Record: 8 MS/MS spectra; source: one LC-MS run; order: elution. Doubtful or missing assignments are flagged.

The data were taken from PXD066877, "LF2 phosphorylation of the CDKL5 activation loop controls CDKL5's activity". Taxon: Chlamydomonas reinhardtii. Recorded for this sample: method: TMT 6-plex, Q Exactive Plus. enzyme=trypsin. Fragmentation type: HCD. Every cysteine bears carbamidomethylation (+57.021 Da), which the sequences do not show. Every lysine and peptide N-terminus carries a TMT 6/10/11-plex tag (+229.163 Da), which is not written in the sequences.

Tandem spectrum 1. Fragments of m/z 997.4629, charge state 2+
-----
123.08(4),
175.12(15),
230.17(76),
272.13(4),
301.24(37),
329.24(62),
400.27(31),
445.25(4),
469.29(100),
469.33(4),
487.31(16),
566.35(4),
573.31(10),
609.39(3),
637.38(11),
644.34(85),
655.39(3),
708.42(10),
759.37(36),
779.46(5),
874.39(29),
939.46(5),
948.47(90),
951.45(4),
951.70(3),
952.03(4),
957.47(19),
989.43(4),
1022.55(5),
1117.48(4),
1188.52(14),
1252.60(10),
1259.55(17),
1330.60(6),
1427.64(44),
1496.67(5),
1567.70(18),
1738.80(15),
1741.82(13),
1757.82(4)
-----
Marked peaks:
* 175.12 = y1 +R
* 445.25 = y5
* 573.31 = y7 +GA
* 644.34 = y8 +A
* 759.37 = y9 +D
* 874.39 = y10 +D
* 989.43 = y11 +D
* 1117.48 = y12 +Q
* 1188.52 = y13 +A
* 1259.55 = y14 +A
* 1330.60 = y15 +A
* 1427.64 = y16 +P
* 329.24 = b1 +V
* 400.27 = b2 +A
* 272.13 = y3-NH3
* 1496.67 = y17-H3PO4
* 1567.70 = y18-H3PO4
* 469.29 = b3-H3PO4
* 566.35 = b4-H3PO4
* 637.38 = b5-H3PO4
* 708.42 = b6-H3PO4
* 779.46 = b7-H3PO4
* 1022.55 = b9-H3PO4
* 1252.60 = b11-H3PO4
* 301.24 = a1
* 948.47 = p-H3PO4++
* 230.17 = tag ion
Candidates: {"VAS[+79.9663]PAAAQDDDAGAGVGGR": 0.99}
Molecular formula: C75[13C]4H130N24[15N]O33P; From protein: Uncharacterized protein (CHLRE_03g206700v5, A0A2K3DZ22); Location: 1552-1570

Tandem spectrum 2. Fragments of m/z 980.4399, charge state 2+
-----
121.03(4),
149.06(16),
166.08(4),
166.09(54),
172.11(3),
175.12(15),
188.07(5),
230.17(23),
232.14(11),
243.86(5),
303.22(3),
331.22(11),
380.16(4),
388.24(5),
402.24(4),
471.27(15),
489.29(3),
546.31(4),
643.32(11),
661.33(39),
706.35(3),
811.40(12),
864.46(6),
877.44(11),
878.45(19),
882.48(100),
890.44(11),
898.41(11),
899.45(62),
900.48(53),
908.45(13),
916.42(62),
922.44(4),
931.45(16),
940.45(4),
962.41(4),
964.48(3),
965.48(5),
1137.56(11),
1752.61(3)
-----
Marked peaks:
* 175.12 = y1 +R
* 232.14 = y2 +G
* 402.24 = y4 +GI
* 331.22 = b1 +T
* 388.24 = b2 +G
* 489.29 = b3 +T
* 546.31 = b4 +G
* 661.33 = b5 +D
* 882.48 = y10-H3PO4
* 471.27 = b3-H2O
* 643.32 = b5-H2O
* 916.42 = b8-CH4SO
* 962.41 = b8-H2O
* 303.22 = a1
* 931.45 = p-H3PO4++
* 230.17 = tag ion
Candidates: {"TGTGDGM[+15.9949]DPS[+79.9663]TGGVGIGR": 0.70, "TGTGDGM[+15.9949]DPST[+79.9663]GGVGIGR": 0.25}
The site of the modification is ambiguous.
From protein: Ion transport domain-containing protein (CHLRE_07g330400v5, A0A2K3DJW6); Location: 637-654

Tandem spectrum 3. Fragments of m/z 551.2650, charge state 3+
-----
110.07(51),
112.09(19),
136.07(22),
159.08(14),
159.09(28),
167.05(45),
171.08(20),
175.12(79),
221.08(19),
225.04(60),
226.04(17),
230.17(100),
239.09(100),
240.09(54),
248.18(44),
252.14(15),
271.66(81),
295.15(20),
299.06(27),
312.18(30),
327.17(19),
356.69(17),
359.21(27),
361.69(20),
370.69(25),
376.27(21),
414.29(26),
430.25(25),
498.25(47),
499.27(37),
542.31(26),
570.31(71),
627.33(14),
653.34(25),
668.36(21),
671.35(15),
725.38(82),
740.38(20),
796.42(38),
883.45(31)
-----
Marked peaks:
* 175.12 = y1 +R
* 312.18 = y2 +H
* 498.25 = y3 +W
* 668.36 = y5 +GL
* 725.38 = y6 +G
* 796.42 = y7 +A
* 883.45 = y8 +S
* 359.21 = b1 +E
* 430.25 = b2 +A
* 295.15 = y2-NH3
* 499.27 = b3-H3PO4
* 570.31 = b4-H3PO4
* 671.35 = b5-H3PO4
* 159.08 = internal-SA
* 110.07 = imm. H
* 112.09 = imm. R-NH3
* 159.09 = imm. W
* 230.17 = tag ion
Candidates: {"EAS[+79.9663]ATSAGGLWHR": 0.90, "EASAT[+79.9663]SAGGLWHR": 0.05}
The site of the modification is ambiguous.
Molecular formula: C65[13C]4H108N20[15N]O24P; From protein: PAS domain-containing protein (CHLRE_10g427850v5, A0A2K3D9L6); Location: 2989-3001

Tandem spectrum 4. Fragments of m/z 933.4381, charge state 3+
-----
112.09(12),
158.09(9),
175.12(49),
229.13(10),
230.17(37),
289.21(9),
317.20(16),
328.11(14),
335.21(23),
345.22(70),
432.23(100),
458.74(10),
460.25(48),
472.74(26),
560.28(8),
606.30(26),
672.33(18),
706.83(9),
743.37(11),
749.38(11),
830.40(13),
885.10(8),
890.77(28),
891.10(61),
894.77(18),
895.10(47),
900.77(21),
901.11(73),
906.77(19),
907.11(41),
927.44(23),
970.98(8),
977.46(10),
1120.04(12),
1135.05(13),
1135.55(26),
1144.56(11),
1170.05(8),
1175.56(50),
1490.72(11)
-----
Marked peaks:
* 175.12 = y1 +R
* 345.22 = y3 +VA
* 460.25 = y4 +D
* 672.33 = y6 +PD
* 743.37 = y7 +A
* 830.40 = y8 +S
* 977.46 = y9 +F
* 1175.56 = y11 +PT
* 317.20 = b1 +S
* 432.23 = b2 +D
* 560.28 = b4 +GA
* 472.74 = b9++
* 158.09 = y1-NH3
* 229.13 = y2-NH3
* 1135.05 = y24-H3PO4++
* 606.30 = b12-H3PO4++
* 706.83 = b14-H3PO4++
* 289.21 = a1
* 900.77 = p-H3PO4+++
* 328.11 = internal-PDD
* 112.09 = imm. R-NH3
* 230.17 = tag ion
* 1135.55 = y24-H3PO4++ isotope
Candidates: {"SDGAGGGGRPST[+79.9663]SNLPTFSAPDDVAR": 0.55, "SDGAGGGGRPS[+79.9663]TSNLPTFSAPDDVAR": 0.40}
The site of the modification is ambiguous.
From protein: adenylate kinase (CHLRE_06g249900v5, A8HYW3); Location: 213-238

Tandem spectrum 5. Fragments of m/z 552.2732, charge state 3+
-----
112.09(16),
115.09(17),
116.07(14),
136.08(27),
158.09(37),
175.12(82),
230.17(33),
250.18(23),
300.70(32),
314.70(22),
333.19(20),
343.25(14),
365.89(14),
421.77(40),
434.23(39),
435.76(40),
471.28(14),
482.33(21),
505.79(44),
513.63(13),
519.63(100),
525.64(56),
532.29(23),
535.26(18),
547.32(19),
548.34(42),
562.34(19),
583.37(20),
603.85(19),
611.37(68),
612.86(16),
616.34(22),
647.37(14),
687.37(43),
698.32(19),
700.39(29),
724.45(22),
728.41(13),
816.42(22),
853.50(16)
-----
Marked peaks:
* 175.12 = y1 +R
* 532.29 = b3 +NST
* 158.09 = y1-NH3
* 535.26 = y4-H3PO4
* 698.32 = y5-H3PO4
* 728.41 = b5-H2O
* 112.09 = imm. R-NH3
* 136.08 = imm. Y
* 230.17 = tag ion
Candidates: {"NSTLTLYYS[+79.9663]QR": 0.75, "NSTLT[+79.9663]LYYSQR": 0.10, "NSTLTLY[+79.9663]YSQR": 0.05}
The site of the modification is ambiguous.
From protein: Uncharacterized protein (CHLRE_08g375050v5, A8IZF3); Location: 9-19

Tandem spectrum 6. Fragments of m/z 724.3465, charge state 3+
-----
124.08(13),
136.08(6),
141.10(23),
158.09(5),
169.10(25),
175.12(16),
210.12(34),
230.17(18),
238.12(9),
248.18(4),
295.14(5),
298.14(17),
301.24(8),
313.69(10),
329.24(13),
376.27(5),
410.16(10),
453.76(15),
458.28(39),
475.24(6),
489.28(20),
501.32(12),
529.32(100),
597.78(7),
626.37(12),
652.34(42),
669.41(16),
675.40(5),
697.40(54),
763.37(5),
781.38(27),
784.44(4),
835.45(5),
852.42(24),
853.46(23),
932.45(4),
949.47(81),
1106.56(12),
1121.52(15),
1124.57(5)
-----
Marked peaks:
* 175.12 = y1 +R
* 489.28 = y5
* 652.34 = y6 +Y
* 781.38 = y7 +E
* 852.42 = y8 +A
* 949.47 = y9 +P
* 475.24 = y9++
* 1121.52 = y11 +GD
* 329.24 = b1 +V
* 458.28 = b2 +E
* 529.32 = b3 +A
* 626.37 = b4 +P
* 697.40 = b5 +A
* 784.44 = b6 +S
* 158.09 = y1-NH3
* 763.37 = y7-H2O
* 932.45 = y9-NH3
* 853.46 = b7-H3PO4
* 1124.57 = b10-H3PO4
* 301.24 = a1
* 501.32 = a3
* 669.41 = a5
* 141.10 = internal-AP-CO
* 169.10 = internal-AP
* 298.14 = internal-EAP
* 136.08 = imm. Y
* 230.17 = tag ion
Candidates: {"VEAPASS[+79.9663]VGDPAEYGTGVR": 0.95, "VEAPAS[+79.9663]SVGDPAEYGTGVR": 0.05}
The site of the modification is ambiguous.
Molecular formula: C87[13C]4H145N23[15N]O35P; From protein: Uncharacterized protein (CHLRE_09g389150v5, A0A2K3DDM6); Location: 666-684

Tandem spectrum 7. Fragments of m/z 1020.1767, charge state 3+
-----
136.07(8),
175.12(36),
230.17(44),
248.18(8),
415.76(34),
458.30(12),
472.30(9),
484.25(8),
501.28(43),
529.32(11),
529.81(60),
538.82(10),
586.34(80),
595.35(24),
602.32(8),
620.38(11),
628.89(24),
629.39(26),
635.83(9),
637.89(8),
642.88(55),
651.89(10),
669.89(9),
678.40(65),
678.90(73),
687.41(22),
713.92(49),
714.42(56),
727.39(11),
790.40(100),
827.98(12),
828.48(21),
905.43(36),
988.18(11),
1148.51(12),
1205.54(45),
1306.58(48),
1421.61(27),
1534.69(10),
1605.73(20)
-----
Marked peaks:
* 175.12 = y1 +R
* 501.28 = y4 +PTQ
* 602.32 = y5 +T
* 790.40 = y7 +ST
* 905.43 = y8 +D
* 1148.51 = y11 +GAD
* 1205.54 = y12 +G
* 1306.58 = y13 +T
* 1421.61 = y14 +D
* 1534.69 = y15 +L
* 1605.73 = y16 +A
* 727.39 = b9++
* 484.25 = y4-NH3
* 415.76 = b4-H3PO4++
* 472.30 = b5-H3PO4++
* 529.32 = b6-H3PO4++
* 586.34 = b7-H3PO4++
* 642.88 = b8-H3PO4++
* 678.40 = b9-H3PO4++
* 713.92 = b10-H3PO4++
* 827.98 = b12-H3PO4++
* 230.17 = tag ion
* 678.90 = b9-H3PO4++ isotope
* 714.42 = b10-H3PO4++ isotope
* 828.48 = b12-H3PO4++ isotope
Candidates: {"S[+79.9663]SKSLNNLAALDTGGADDSTTPTQR": 0.60, "SSKS[+79.9663]LNNLAALDTGGADDSTTPTQR": 0.20, "SS[+79.9663]KSLNNLAALDTGGADDSTTPTQR": 0.20}
The site of the modification is ambiguous.
From protein: 5'-nucleotidase (CHLRE_03g180450v5, A0A2K3DXP6); Location: 575-599

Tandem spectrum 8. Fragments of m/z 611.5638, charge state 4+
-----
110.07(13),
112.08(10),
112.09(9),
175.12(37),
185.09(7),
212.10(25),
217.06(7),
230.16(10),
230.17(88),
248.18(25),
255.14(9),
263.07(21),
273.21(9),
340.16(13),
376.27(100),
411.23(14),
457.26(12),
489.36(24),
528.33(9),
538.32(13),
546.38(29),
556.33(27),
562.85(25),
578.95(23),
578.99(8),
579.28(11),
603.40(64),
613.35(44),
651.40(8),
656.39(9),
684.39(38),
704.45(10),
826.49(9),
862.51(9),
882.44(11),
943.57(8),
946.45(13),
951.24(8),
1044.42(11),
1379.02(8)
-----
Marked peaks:
* 376.27 = y1 +K
* 489.36 = y2 +L
* 546.38 = y3 +G
* 603.40 = y4 +G
* 704.45 = y5 +T
* 862.51 = y7 +GT
* 1044.42 = b8
* 943.57 = y8-H2O
* 457.26 = b3-H3PO4
* 556.33 = b4-H3PO4
* 613.35 = b5-H3PO4
* 684.39 = b6-H3PO4
* 946.45 = b8-H3PO4
* 212.10 = internal-PGG
* 263.07 = internal-M[+15.9949]D
* 340.16 = internal-PGGAG
* 230.17 = tag ion
Candidates: {"TGS[+79.9663]VGAM[+15.9949]DPGGAGVVGTTGGLK": 0.65, "T[+79.9663]GSVGAM[+15.9949]DPGGAGVVGTTGGLK": 0.30}
The site of the modification is ambiguous.
From protein: Flagellar associated protein (CHLRE_06g297200v5, A0A2K3DQN7); Location: 235-256